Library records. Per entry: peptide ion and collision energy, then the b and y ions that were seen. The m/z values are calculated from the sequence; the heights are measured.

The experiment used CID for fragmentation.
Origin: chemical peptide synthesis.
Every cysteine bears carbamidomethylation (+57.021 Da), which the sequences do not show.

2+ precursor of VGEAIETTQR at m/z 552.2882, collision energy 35
175.119: 300 "y1+"
286.140: 900 "b3+"
303.178: 700 "y2+"
357.177: 2200 "b4+"
404.225: 1600 "y3+"
470.261: 3701 "b5+"
474.243: 600 "y8++"
502.754: 400 "y9++"
505.273: 3701 "y4+"
599.304: 1400 "b6+"
634.315: 10000 "y5+"
700.351: 500 "b7+"
747.400: 4600 "y6+"
801.399: 300 "b8+"
818.437: 2600 "y7+"
929.457: 400 "b9+"
947.479: 300 "y8+"
1004.501: 500 "y9+"

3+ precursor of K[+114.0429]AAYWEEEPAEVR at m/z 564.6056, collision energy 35
175.119: 400 "y1+"
274.187: 2300 "y2+"
286.164: 6499 "y5++"
314.182: 300 "b2+"
350.685: 700 "y6++"
367.685: 600 "b5++"
385.219: 600 "b3+"
403.230: 1000 "y3+"
415.206: 1000 "y7++"
432.206: 2700 "b6++"
474.267: 1600 "y4+"
479.727: 600 "y8++"
496.727: 2600 "b7++"
548.283: 2200 "b4+"
571.320: 10000 "y5+"
572.767: 3000 "y9++"
609.775: 400 "b9++"
645.293: 600 "b10++"
654.299: 300 "y10++"
689.817: 400 "y11++"
700.362: 2600 "y6+"
709.815: 900 "b11++"
725.336: 700 "y12++"
734.362: 1801 "b5+"
759.349: 500 "b12++"
829.405: 1801 "y7+"
863.405: 1801 "b6+"
958.448: 100 "y8+"
992.447: 700 "b7+"
1121.490: 1700 "b8+"

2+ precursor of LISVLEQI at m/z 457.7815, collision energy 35
132.102: 300 "y1+"
227.175: 6499 "b2+"
260.160: 2300 "y2+"
389.203: 100 "y3+"
413.276: 600 "b4+"
655.403: 5498 "b6+"
688.388: 10000 "y6+"
783.461: 2400 "b7+"
801.472: 600 "y7+"

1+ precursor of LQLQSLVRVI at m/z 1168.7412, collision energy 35
483.293: 200 "b4+"
570.325: 400 "b5+"
599.424: 300 "y5+"
683.409: 400 "b6+"
686.456: 400 "y6+"
782.477: 300 "b7+"
814.515: 500 "y7+"
927.599: 400 "y8+"
938.578: 6699 "b8+"
1037.647: 2900 "b9+"
1055.657: 10000 "y9+"

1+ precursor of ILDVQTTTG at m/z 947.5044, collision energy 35
342.202: 615 "b3+"
379.182: 308 "y4+"
441.271: 923 "b4+"
507.241: 3076 "y5+"
569.329: 4922 "b5+"
606.309: 923 "y6+"
670.377: 5229 "b6+"
721.336: 615 "y7+"
771.425: 9229 "b7+"
834.420: 154 "y8+"
872.472: 10000 "b8+"

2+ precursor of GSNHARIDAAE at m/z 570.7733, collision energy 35
219.098: 700 "y2+"
290.135: 300 "y3+"
312.154: 200 "b6++"
396.163: 400 "b4+"
405.162: 100 "y4+"
426.210: 3000 "b8++"
441.725: 1400 "y8++"
461.728: 3201 "b9++"
467.200: 600 "b5+"
497.247: 10000 "b10++"
498.746: 1100 "y9++"
518.246: 200 "y5+"
542.263: 200 "y10++"
623.301: 400 "b6+"
674.347: 900 "y6+"
736.385: 700 "b7+"
745.384: 1600 "y7+"
851.412: 900 "b8+"
882.443: 300 "y8+"
922.449: 900 "b9+"
993.486: 900 "b10+"

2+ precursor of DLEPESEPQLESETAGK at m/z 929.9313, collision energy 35
358.161: 100 "b3+"
592.294: 400 "y6+"
671.288: 100 "b6+"
721.336: 200 "y7+"
751.354: 10000 "y14++"
800.331: 1400 "b7+"
815.876: 400 "y15++"
834.420: 100 "y8+"
1059.532: 3401 "y10+"
1138.526: 200 "b10+"
1188.574: 500 "y11+"
1267.569: 300 "b11+"
1275.606: 600 "y12+"
1483.643: 100 "b13+"
1501.702: 700 "y14+"
1655.728: 100 "b15+"

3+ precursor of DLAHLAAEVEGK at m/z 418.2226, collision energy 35
204.134: 400 "y2+"
216.626: 200 "y4++"
229.118: 1000 "b2+"
281.148: 100 "y5++"
311.171: 500 "b6++"
316.666: 500 "y6++"
333.177: 500 "y3+"
346.690: 700 "b7++"
408.727: 600 "y8++"
411.211: 400 "b8++"
432.245: 900 "y4+"
460.745: 300 "b9++"
477.256: 100 "y9++"
512.775: 10000 "y10++"
525.267: 200 "b10++"
561.288: 500 "y5+"
569.317: 100 "y11++"
621.336: 400 "b6+"
632.325: 600 "y6+"
692.373: 200 "b7+"
821.415: 200 "b8+"